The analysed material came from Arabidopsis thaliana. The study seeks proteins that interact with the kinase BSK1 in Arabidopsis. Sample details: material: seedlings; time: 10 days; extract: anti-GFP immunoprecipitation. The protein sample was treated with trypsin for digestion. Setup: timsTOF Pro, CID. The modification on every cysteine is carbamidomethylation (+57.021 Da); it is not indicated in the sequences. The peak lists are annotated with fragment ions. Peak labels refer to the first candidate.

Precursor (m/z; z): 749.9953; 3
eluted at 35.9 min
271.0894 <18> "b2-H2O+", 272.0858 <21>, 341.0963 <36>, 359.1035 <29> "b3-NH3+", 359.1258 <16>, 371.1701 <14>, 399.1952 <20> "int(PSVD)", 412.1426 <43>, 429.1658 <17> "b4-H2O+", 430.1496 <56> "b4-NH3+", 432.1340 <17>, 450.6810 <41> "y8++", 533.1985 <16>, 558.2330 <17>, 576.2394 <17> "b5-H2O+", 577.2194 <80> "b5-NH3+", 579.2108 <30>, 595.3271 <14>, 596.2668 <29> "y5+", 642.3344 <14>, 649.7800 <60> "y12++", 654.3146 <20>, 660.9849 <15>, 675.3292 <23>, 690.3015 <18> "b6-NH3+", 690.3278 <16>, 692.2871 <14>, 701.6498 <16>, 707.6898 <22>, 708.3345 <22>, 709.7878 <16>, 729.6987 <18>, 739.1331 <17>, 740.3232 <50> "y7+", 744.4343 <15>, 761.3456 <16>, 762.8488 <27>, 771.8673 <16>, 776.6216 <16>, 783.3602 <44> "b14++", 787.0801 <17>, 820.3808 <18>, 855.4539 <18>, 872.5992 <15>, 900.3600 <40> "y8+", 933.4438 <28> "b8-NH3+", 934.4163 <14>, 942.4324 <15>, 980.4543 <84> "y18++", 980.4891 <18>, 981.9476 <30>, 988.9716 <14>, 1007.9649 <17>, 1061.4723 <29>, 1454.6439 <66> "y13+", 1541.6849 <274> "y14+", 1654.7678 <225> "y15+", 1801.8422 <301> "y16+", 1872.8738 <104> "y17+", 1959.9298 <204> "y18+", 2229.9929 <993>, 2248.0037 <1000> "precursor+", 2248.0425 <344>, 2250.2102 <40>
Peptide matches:
1. QCSAFLSRPSVDCGSFGCGR - high
Elemental formula: C91H142N30O31S3
Calculated monoisotopic mass: 2246.9619 Da
Intensity explained: 57%
Backbone bonds with an ion: 11 of 19